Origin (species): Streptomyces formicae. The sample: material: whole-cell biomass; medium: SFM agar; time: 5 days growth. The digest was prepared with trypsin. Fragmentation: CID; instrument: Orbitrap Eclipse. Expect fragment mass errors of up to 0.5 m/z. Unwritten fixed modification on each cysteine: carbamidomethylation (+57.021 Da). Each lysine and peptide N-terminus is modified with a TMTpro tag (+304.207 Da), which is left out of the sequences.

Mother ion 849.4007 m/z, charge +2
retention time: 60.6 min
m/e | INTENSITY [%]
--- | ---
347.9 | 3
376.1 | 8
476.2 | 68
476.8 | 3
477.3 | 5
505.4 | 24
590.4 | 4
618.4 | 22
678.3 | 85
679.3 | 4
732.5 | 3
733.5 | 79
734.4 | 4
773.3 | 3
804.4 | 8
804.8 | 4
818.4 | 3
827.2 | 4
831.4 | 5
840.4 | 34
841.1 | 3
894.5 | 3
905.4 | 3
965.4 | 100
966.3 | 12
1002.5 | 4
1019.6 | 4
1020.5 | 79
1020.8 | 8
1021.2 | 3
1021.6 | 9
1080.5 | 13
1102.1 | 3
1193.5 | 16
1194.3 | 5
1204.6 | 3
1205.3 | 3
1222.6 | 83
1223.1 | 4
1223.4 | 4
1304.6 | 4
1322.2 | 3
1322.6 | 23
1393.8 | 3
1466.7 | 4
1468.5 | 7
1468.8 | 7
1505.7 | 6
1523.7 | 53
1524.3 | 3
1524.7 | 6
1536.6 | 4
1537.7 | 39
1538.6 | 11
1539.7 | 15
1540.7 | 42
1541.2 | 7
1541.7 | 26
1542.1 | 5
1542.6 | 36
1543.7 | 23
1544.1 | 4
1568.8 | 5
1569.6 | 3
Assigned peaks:
  376.1 b1
  476.2 y3
  505.4 b2
  590.4 a3
  618.4 b3
  678.3 y5
  679.3 y5 13C
  733.5 b4
  734.4 b4 13C
  804.4 b5
  840.4 precursor-H2O++
  905.4 b6
  965.4 y8
  966.3 y8 13C
  1002.5 b7-H2O
  1020.5 b7
  1080.5 y9
  1193.5 y10
  1194.3 y10 13C
  1204.6 b9-H2O
  1222.6 b9
  1304.6 y11-H2O
  1322.6 y11
  1505.7 b11-H2O
  1523.7 b11
First choice: AEIDATDSDWDR
Reliability: almost certain, 99%
Theoretical neutral mass: 1696.7865 Da
Share of listed intensity explained: 69%
Residues the ladder does not order: S8-D9, W10-D11